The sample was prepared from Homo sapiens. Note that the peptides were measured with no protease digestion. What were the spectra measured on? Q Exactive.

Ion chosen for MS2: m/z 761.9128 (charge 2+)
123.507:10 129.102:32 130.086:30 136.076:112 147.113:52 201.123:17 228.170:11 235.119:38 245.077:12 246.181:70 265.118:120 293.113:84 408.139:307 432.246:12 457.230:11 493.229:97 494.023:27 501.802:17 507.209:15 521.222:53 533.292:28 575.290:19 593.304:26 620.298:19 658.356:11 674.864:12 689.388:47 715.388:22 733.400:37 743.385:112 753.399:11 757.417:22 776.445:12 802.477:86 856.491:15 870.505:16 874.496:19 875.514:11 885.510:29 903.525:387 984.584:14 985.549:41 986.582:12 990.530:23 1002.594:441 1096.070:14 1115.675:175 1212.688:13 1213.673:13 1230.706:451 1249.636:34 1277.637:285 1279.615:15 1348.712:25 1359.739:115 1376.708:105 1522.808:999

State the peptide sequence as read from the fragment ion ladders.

The precursor at m/z 761.9128 with charge 2+ has a neutral mass of 1521.811 Da.

Series: y; read from: C-terminus; start: water plus a proton (19.018):
y1 147.113: +128.095 = K
y2 246.181: +99.068 = V
y(n) 432.246: +186.065 = a gap (could be W, or A + D, or E + G, in either order)
y(n) 533.292: +101.046 = T
y(n) 689.388: +156.096 = R
y(n) 802.477: +113.089 = L/I
y(n) 903.525: +101.048 = T
y(n) 1002.594: +99.069 = V
y(n) 1115.675: +113.081 = L/I
y(n) 1230.706: +115.031 = D
y(n) 1359.739: +129.033 = E
Last y -> MH+ (whole peptide): 163.08 = Y

b series, read from the N-terminus, starting from a proton (1.007):
b2 293.113: +292.106 = a gap (could be E + Y, in either order)
b3 408.139: +115.026 = D
b4 521.222: +113.083 = L/I
b5 620.298: +99.076 = V
b(n) 990.530: +370.232 = a gap, not read here
b(n) 1277.637: +287.107 = a gap (could be T + W, in either order)
b(n) 1376.708: +99.071 = V
Last b ion to MH+ minus water: 128.10 = K

So far the sequence reads YEDLVTLRT{186.065}VK, with masses in place of the unread parts. I and L are not distinguished.

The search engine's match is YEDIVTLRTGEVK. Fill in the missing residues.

- GE: calculated 186.064, observed 186.065
The peptide's calculated mass is 1521.804 Da.

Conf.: very strong, 99%
Marked peaks: 129.102: y1-H2O, 130.086: y1-NH3, 136.076: imm(Y), 147.113: y1, 201.123: internal-VT, 228.170: y2-H2O, 245.077: internal-ED, 246.181: y2, 265.118: a2, 293.113: b2, 408.139: b3, 432.246: y4, 457.230: internal-EDIV, 493.229: a4, 501.802: y9++, 521.222: b4, 533.292: y5, 620.298: b5, 689.388: y6, 753.399: parent-NH3++, 802.477: y7, 885.510: y8-H2O, 903.525: y8, 984.584: y9-H2O, 990.530: b8, 1002.594: y9, 1115.675: y10, 1212.688: y11-H2O, 1213.673: y11-NH3, 1230.706: y11, 1249.636: a11, 1277.637: b11, 1348.712: a12, 1359.739: y12, 1376.708: b12, 1522.808: parent